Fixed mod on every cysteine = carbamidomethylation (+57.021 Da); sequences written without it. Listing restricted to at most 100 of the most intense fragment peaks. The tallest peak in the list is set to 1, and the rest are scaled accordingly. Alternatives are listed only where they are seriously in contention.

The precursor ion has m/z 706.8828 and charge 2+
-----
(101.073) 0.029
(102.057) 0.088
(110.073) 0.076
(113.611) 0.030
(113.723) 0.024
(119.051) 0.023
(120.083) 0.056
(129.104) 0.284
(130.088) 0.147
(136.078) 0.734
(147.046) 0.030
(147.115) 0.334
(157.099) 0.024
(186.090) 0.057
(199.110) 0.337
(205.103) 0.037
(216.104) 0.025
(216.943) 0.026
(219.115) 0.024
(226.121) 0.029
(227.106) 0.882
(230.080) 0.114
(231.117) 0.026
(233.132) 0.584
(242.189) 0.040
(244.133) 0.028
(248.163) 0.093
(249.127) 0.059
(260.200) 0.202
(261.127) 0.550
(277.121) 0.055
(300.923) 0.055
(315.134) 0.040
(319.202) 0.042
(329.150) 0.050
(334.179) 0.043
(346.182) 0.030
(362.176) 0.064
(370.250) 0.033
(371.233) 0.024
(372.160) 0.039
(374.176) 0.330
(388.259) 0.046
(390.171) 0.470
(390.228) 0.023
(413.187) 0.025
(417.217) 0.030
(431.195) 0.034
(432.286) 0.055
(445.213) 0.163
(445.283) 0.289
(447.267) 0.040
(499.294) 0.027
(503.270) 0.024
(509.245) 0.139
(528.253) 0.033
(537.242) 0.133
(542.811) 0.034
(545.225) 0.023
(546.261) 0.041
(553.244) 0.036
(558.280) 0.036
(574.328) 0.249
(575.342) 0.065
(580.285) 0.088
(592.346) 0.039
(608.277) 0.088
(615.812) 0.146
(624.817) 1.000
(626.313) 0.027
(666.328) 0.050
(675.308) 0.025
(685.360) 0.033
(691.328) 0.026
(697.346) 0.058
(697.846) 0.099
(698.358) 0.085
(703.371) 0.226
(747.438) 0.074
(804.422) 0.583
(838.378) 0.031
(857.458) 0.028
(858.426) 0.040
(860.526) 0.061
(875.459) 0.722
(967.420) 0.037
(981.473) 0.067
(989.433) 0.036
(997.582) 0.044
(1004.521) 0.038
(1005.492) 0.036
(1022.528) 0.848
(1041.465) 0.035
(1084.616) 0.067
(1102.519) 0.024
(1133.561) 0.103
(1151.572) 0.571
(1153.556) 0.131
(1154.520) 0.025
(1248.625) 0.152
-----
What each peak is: 147.115 is y1; 248.163 is y2; 319.202 is y3; 432.286 is y4; 747.438 is y7; 860.526 is y8; 997.582 is y9; 499.294 is y9²⁺; 1084.616 is y10; 542.811 is y10²⁺; 592.346 is y11²⁺; 230.080 is b2; 329.150 is b3; 553.244 is b5; 666.328 is b6; 981.473 is b9; 129.104 is y1-H2O; 130.088 is y1-NH3; 624.817 is b12-H2O²⁺; 110.073 is imm. H
Candidate peptides:
1) NDVSHLSIDIATK (99%)
Modifications: none | Chemical formula: C60H101N17O22 | Theoretical neutral mass: 1411.7307 Da | Precursor error: +14.4 ppm | Matched intensity: 20% | From protein: ATP synthase subunit b (atpF, A0AAW9JYK0) | Residues: 130-142
Probably mixed in: YPEFATEEGQLK (2+, m/z 706.35): 260.200 is y2; 261.127 is b2; 388.259 is y3; 390.171 is b3; 445.283 is y4; 537.242 is b4; 574.328 is y5; 608.277 is b5; 703.371 is y6; 804.422 is y7; 838.378 is b7; 875.459 is y8; 967.420 is b8; 1022.528 is y9; 1151.572 is y10; 1248.625 is y11

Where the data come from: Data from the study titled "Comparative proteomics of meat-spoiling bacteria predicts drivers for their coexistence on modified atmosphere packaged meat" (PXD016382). Sample details: material: bacterial cells; medium: meat simulation medium; time: exponential growth phase. Protein digestion was performed with trypsin. MS/MS on Q Exactive HF-X, fragmentation by HCD.